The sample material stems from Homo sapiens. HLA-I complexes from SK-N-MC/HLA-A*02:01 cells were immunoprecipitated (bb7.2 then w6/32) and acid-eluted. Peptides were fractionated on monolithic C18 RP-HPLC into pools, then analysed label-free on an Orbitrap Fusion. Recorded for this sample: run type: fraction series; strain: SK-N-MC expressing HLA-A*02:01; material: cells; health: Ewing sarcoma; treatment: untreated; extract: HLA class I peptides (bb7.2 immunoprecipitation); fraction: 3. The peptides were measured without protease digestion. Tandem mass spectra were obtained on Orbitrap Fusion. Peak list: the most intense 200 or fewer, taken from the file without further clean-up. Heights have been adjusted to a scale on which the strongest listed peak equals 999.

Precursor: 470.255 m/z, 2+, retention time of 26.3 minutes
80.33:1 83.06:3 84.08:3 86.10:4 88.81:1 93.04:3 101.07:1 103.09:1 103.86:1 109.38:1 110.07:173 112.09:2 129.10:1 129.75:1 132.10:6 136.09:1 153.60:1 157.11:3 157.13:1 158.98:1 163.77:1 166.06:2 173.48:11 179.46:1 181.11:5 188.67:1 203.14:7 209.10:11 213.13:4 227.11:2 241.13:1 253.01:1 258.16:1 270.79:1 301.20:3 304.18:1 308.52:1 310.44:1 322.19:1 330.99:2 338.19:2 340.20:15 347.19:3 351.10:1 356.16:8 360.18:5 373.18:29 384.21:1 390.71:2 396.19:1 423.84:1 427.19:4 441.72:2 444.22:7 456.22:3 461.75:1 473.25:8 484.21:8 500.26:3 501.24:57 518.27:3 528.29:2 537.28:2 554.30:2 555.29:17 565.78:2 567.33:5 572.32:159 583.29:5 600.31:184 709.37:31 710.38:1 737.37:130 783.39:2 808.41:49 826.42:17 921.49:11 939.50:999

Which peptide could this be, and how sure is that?
RTDAGVHAL
Chance of being right: 99%

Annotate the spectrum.
* 86.10 = immonium L/I
* 110.07 = immonium H
* 112.09 = immonium R-NH3
* 132.10 = y1
* 203.14 = y2
* 241.13 = b2-NH3
* 258.16 = b2
* 322.19 = y3-H2O
* 340.20 = y3
* 356.16 = b3-NH3
* 360.18 = b7-H2O++
* 373.18 = b3
* 396.19 = b8-NH3++
* 427.19 = b4-NH3
* 444.22 = b4
* 473.25 = a5
* 484.21 = b5-NH3
* 501.24 = b5
* 567.33 = y6
* 572.32 = a6
* 583.29 = b6-NH3
* 600.31 = b6
* 709.37 = a7
* 710.38 = a7 isotope
* 737.37 = b7
* 783.39 = y8
* 808.41 = b8
* 939.50 = p

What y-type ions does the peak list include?
y1, y2, y3, y6 and y8.

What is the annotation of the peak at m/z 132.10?
The peak at m/z 132.10 is the ion y1, which here means the last residue (L), charge 1+.

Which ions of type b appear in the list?
b2, b3, b4, b5, b6, b7 and b8.

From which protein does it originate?
tRNA pseudouridine synthase-like 1 (PUSL1, Q8N0Z8), residues 64 to 72.